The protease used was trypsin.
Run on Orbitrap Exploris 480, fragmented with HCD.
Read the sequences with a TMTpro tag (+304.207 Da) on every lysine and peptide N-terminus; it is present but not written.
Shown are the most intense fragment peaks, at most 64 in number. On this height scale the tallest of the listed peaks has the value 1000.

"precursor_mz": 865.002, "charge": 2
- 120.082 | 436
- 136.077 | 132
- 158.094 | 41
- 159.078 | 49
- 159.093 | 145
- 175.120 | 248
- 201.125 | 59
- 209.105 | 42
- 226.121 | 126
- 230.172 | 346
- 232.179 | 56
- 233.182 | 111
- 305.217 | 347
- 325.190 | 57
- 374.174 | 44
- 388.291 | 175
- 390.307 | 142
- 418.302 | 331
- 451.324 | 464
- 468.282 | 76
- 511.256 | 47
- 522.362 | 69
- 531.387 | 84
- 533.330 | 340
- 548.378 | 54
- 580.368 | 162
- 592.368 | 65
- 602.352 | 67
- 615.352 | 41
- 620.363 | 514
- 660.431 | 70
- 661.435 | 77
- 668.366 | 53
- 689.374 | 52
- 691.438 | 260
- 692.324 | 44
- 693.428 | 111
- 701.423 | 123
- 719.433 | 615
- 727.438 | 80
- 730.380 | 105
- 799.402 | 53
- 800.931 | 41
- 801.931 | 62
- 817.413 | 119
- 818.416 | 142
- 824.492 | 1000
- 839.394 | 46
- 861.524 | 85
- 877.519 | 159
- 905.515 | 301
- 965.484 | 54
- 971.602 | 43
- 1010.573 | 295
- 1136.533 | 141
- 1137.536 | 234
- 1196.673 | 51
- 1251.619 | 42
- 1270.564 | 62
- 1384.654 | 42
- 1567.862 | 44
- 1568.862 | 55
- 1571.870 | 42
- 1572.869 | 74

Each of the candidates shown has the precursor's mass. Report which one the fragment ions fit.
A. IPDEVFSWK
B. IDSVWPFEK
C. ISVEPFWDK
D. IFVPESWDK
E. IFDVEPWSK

(B)

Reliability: 99%
Peak assignments:
* 120.082 = imm. F
* 159.093 = imm. W
* 305.217 = intact tag
* 374.174 = int. PFE
* 390.307 = a1
* 418.302 = b1
* 451.324 = y1
* 533.330 = b2
* 580.368 = y2
* 592.368 = a3
* 602.352 = b3-H2O
* 620.363 = b3
* 691.438 = a4
* 701.423 = b4-H2O
* 719.433 = b4
* 727.438 = y3
* 824.492 = y4
* 877.519 = a5
* 905.515 = b5
* 1010.573 = y5
* 1196.673 = y7